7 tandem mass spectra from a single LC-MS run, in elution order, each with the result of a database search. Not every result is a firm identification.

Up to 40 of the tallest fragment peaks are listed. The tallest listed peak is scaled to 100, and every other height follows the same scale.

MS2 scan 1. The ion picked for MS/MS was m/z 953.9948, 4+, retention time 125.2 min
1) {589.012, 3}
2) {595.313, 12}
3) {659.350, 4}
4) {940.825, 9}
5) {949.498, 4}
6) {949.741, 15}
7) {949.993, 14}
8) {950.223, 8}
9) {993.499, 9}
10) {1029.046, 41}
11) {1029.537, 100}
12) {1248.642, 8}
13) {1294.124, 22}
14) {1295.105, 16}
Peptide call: RHTKPNPMAGVQGGIVEKEAPLHASNVAIFNGETNK isolated at M+1 (prob. 0.40); alternatively RHTKPNPMAGVQGGIVEKEAPLHASN[+0.9840]VAIFNGETNK (prob. 0.10)
Deamidation and a 13C precursor both add about 1 Da.
Interpreted peaks (top candidate):
595.313	b_11++
659.350	b_12++
949.498	prec-NH3++++
949.741	prec-NH3++++ isotope
949.993	prec-NH3++++ 2nd isotope
993.499	y_9

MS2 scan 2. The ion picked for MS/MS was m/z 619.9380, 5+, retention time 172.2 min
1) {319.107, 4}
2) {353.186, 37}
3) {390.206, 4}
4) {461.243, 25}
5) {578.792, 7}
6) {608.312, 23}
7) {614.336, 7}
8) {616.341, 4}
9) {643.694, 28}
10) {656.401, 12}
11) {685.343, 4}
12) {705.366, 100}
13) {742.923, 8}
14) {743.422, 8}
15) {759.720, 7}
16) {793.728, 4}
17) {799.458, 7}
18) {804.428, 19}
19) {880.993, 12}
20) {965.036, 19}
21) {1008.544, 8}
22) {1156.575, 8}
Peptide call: LGITYSIVC[+57.0215]ASPAYIAQHGVAHKPADLLK isolated at M+2 (prob. 0.60)
Interpreted peaks:
319.107	internal C[+57.0215]AS
643.694	y_18+++
656.401	y_6
742.923	y_14++
743.422	y_14++ isotope
799.458	y_15++
880.993	y_16++
965.036	y_18++
1008.544	y_19++

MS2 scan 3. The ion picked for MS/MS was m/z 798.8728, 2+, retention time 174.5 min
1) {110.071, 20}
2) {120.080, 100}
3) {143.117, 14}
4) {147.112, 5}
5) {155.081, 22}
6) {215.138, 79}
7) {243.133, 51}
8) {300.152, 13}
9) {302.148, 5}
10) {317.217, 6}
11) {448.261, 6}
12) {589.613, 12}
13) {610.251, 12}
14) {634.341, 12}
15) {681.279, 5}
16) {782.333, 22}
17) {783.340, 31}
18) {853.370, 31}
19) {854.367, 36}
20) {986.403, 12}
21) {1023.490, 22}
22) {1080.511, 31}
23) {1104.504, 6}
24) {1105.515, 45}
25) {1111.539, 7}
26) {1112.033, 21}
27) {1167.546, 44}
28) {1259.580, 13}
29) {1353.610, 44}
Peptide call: LEGESGPEYWMGLK isolated at M+1 (prob. 0.99)
Intensity explained: 46%
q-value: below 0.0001
Order not fixed by the main ion series: L1-E2, P7-Y9, G12-L13
Interpreted peaks:
147.112	y_1
155.081	internal GP
215.138	a_2
243.133	b_2
300.152	b_3
317.217	y_3
448.261	y_4
634.341	y_5
1023.490	y_8
1080.511	y_9
1167.546	y_10
1353.610	y_12

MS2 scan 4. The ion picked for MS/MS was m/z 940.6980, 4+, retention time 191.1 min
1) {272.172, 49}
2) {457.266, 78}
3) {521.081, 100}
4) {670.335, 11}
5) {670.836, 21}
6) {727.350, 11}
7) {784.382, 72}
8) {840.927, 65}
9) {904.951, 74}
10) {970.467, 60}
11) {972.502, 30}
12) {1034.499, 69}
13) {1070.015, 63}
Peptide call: SAYPWQDTLSGPDSLAQMQLNNPDASGNIRPQER isolated at M+3 (prob. 0.60)
Interpreted peaks:
670.335	y_12++
670.836	y_12++ isotope
727.350	y_13++
784.382	y_14++
840.927	y_15++
904.951	y_16++
970.467	y_17++
1034.499	y_18++
1070.015	y_19++

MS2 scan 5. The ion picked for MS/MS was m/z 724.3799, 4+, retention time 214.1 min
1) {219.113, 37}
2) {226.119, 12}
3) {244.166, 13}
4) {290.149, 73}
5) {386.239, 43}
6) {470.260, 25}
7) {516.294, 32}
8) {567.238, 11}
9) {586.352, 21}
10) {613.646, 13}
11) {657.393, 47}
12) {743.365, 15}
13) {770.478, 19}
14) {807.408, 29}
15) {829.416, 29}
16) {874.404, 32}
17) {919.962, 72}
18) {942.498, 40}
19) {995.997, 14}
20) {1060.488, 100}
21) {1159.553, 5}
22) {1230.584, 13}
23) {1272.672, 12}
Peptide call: AGSDKLAWLLPGAPDEPLAEMEVDKLK isolated at M+1 (prob. 0.60)
Interpreted peaks:
226.119	internal PGA
567.238	internal PGAPDE
613.646	y_17+++
807.408	y_14++
829.416	b_8
919.962	y_17++
942.498	b_9
1272.672	y_11

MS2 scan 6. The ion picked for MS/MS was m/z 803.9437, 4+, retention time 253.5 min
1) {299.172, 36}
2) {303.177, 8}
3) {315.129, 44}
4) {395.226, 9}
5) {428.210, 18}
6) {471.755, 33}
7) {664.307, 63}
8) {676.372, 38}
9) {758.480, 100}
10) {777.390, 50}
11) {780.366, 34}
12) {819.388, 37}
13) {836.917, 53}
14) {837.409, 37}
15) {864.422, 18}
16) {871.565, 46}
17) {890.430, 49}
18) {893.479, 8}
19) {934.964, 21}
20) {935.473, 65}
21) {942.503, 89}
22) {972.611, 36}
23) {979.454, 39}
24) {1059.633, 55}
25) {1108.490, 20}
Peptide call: QAVLADVEGQVKEDAILASNTSTISINLLAK isolated at M+1 (prob. 0.30); alternatively QAVLAEVEGQVKDDAILASNTSTISINLLAK isolated at M+1 (prob. 0.20); alternatively QAVLAEVEGQVKEDAIVASNTSTISINLLAK isolated at M+1 (prob. 0.05)
More than one peptide fits the precursor and some of the fragments.
Interpreted peaks (top candidate):
299.172	b_3
315.129	internal EGQ
395.226	b_4-NH3
758.480	y_7
777.390	b_15++
871.565	y_8
972.611	y_9
1059.633	y_10

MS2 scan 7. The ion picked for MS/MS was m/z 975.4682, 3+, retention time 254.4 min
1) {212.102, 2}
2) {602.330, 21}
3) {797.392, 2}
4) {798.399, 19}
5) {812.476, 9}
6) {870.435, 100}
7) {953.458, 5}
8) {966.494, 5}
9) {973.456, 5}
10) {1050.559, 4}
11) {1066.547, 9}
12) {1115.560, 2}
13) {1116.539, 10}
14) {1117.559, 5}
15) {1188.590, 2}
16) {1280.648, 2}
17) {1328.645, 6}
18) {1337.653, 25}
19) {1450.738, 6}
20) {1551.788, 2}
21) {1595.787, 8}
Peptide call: VTSDAVM[+15.9949]NSFFIPGLGGQIYAMAGMTTK isolated at M+1 (prob. 0.35); alternatively VTSDAVM[+15.9949]N[+0.9840]SFFIPGLGGQIYAMAGMTTK (prob. 0.25)
Deamidation and a 13C precursor both add about 1 Da.
Interpreted peaks (top candidate):
798.399	y_16++
973.456	y_9
1328.645	b_12
1595.787	b_15

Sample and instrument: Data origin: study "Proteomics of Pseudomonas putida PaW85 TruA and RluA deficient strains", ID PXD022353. Organism(s): Pseudomonas putida KT2440. The sample: strain: PaW85 (KT2440 isogenic); material: whole cells; genotype: rluA deletion; medium: M9 glucose + casamino acids; time: mid-log phase. Proteolysis: trypsin. Mass spectrometer: LTQ Orbitrap XL.